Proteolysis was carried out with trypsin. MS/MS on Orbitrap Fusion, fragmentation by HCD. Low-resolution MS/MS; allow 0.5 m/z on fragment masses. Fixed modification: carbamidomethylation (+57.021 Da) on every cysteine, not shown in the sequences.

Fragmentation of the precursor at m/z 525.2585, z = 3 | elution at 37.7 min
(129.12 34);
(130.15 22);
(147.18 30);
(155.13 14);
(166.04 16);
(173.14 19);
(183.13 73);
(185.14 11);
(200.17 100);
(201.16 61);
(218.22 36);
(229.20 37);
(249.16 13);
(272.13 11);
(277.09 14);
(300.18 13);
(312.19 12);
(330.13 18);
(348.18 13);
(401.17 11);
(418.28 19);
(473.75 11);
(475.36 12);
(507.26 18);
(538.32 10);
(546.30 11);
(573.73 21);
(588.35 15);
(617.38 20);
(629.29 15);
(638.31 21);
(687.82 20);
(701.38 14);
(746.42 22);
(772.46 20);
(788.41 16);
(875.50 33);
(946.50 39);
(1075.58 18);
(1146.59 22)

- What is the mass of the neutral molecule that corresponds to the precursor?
  1572.754 Da, i.e. (m/z − 1.00728) × 3.

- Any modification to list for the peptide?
  No modifications to list.

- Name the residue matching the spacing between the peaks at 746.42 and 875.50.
  The peaks are 129.08 apart, matching glutamate (E) with residue mass 129.04.

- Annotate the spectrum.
  147.18  y1
218.22  y2
418.28  y4
546.30  y5
617.38  y6
746.42  y7
875.50  y8
946.50  y9
473.75  y9^2+
1075.58  y10
538.32  y10^2+
1146.59  y11
573.73  y11^2+
638.31  y12^2+
687.82  y13^2+
200.17  b2
129.12  y1-H2O
330.13  y3-NH3
401.17  y4-NH3
183.13  b2-NH3

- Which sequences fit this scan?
  - AQVEAEAEEAKAEAK [99%]

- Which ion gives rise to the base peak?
  The peak at m/z 200.17 is the ion b2, which here means the first 2 residues (AQ), charge 1+.